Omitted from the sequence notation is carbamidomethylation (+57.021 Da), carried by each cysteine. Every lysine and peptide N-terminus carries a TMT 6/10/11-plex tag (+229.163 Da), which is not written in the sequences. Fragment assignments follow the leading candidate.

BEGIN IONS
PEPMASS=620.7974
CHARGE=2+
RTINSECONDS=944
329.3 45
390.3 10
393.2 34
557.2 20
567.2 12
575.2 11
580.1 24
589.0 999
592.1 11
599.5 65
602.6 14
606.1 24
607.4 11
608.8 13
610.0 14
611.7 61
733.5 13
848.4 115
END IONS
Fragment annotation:
393.2	y3
848.4	b5
611.7	precursor-18^2
Assignment: CTELDM[Oxidation]AR
Estimated confidence: good
Chemical formula: C46[13C]4H86N13[15N]O18S2; Bonds covered: 1 of 7; Protein: Integrin alpha-9 (ITGA9, Q13797); Organism: Homo sapiens; Neutral mass: 1239.580 Da; Order not shown by the fragments: C1-D5, M6-R8

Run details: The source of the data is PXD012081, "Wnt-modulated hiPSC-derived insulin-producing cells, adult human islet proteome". The sample derives from Homo sapiens. Recorded for this sample: run type: fraction series; material: hiPSC-derived pancreatic endocrine cells and adult pancreatic islets (mixed in TMT pool); extract: basic pH reversed-phase peptide fraction. Digestion: trypsin. The instrument was Orbitrap Fusion, and the fragmentation method was CID. Fragments were measured at unit resolution, so match them within 0.5 m/z.